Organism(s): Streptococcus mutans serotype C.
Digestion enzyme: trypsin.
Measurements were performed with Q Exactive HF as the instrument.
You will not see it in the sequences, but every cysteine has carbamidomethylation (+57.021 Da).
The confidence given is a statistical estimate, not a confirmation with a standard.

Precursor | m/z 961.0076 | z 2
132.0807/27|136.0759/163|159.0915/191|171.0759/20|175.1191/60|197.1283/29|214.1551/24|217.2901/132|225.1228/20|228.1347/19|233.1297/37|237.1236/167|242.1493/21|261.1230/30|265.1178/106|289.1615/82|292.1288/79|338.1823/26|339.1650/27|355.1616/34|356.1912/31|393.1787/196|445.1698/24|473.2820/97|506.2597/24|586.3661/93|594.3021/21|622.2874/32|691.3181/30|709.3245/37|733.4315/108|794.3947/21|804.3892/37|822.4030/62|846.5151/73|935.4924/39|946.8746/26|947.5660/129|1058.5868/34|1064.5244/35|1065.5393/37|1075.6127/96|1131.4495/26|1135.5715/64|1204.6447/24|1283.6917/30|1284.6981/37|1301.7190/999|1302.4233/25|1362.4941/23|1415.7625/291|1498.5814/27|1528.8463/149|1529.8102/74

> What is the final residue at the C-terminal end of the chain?
Arginine, written R.

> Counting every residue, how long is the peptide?
17 residues long.

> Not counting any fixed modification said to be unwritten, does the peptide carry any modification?
The answer is no.

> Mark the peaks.
Imm-Y (136.0759) | y1 (175.1191) | int. QL-28 (214.1551) | int. LN (228.1347) | a2 (237.1236) | int. QL (242.1493) | b2 (265.1178) | int. YQ (292.1288) | int. PEQ (355.1616) | int. QLN (356.1912) | b3 (393.1787) | y5 (473.2820) | b4 (506.2597) | y6 (586.3661) | y7 (733.4315) | y8 (846.5151) | y9 (947.5660) | y12-17 (1284.6981) | y12 (1301.7190) | y13 (1415.7625) | y14 (1528.8463)

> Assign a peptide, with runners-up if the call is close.
TYQLNPEQTLFLGGLAR
Posterior probability: 0.90
Probably co-isolated: AANDHLSILEAWSYDDTPYLHDDGDNM(ox)INMDNR/4 at m/z 960.17, with y2 (289.1615) | b7 (709.3245) | b8 (822.4030) | b9 (935.4924) | b11 (1135.5715)